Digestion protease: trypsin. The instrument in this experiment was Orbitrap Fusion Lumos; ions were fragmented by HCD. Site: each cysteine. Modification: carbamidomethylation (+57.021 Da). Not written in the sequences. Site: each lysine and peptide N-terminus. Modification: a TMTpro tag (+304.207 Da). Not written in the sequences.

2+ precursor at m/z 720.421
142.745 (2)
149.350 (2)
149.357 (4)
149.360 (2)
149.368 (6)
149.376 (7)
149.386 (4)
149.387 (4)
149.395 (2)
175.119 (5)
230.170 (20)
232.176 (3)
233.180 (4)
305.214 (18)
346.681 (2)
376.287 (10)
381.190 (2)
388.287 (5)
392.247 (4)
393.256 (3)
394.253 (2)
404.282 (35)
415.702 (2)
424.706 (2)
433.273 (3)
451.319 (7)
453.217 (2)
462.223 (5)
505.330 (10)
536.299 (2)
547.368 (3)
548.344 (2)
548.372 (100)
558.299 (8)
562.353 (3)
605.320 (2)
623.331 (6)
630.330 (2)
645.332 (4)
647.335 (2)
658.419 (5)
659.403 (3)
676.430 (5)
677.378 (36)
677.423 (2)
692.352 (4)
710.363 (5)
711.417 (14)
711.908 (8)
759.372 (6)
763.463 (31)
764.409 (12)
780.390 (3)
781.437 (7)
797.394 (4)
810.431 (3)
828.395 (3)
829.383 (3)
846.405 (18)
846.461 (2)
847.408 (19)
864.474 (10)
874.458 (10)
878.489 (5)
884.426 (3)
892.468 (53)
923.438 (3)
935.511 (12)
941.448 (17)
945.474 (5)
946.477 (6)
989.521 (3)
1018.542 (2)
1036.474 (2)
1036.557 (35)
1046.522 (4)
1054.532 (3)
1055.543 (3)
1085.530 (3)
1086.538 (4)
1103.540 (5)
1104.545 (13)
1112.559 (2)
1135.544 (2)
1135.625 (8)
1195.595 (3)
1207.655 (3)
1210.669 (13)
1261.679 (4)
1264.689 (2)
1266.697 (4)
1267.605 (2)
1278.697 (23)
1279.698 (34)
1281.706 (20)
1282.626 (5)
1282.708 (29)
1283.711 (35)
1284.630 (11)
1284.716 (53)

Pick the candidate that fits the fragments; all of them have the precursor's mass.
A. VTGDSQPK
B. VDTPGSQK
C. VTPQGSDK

VTGDSQPK, listed as A. Matching b and y ions: 14 for A, 4 for B and 6 for C.

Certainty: 99%
Fragment matches:
mz,ion
305.214,intact tag
376.287,a1
404.282,b1
451.319,y1
505.330,b2
548.372,y2
562.353,b3
658.419,y3-H2O
659.403,y3-NH3
676.430,y3
677.378,b4
711.417,precursor-H2O 2+
711.908,precursor-NH3 2+
763.463,y4
764.409,b5
864.474,a6
874.458,b6-H2O
878.489,y5
892.468,b6
935.511,y6
989.521,b7
1018.542,y7-H2O
1036.557,y7